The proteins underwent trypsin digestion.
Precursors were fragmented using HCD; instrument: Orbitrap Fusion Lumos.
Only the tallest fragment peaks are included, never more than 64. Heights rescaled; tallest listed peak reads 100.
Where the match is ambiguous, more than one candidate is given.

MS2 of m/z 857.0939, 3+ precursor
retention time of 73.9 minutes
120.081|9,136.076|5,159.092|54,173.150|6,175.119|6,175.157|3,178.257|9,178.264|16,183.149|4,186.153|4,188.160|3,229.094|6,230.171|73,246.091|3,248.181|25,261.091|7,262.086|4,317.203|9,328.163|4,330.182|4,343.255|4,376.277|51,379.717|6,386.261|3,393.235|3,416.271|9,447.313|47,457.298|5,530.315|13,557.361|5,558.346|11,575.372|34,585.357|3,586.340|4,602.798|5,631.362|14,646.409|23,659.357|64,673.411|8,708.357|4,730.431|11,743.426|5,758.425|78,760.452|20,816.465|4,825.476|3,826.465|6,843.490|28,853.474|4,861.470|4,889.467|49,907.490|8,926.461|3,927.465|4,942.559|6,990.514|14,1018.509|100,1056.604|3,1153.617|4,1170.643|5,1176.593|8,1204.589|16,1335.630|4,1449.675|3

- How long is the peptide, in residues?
  A total of 18 residues.

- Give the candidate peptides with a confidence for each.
  1. [TMT6plex]-SVNEVMEWMNNVM[Oxidation]NAQAK[TMT6plex] 99%

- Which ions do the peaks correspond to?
  W immonium (159.09); int NN (229.09); cleaved tag (230.17); int MN (246.09); int ME (261.09); int M[Oxidation]N (262.09); b1 (317.20); int NNV (328.16); y1 (376.28); b2 (416.27); y2 (447.31); b3 (530.32); y3-H2O (557.36); y3-NH3 (558.35); y3 (575.37); a4 (631.36); y4 (646.41); b4 (659.36); a5 (730.43); y5-NH3 (743.43); b5 (758.43); y5 (760.45); y6-CH4SO (843.49); a6 (861.47); b6 (889.47); y6 (907.49); y7-CH4SO (942.56); a7 (990.51); b7 (1018.51); y8-CH4SO (1056.60); y9-CH4SO (1170.64); a8 (1176.59); b8 (1204.59); b9 (1335.63); b10 (1449.68)

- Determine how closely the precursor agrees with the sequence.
  Theory gives m/z 857.0920; the error is then +2.3 ppm.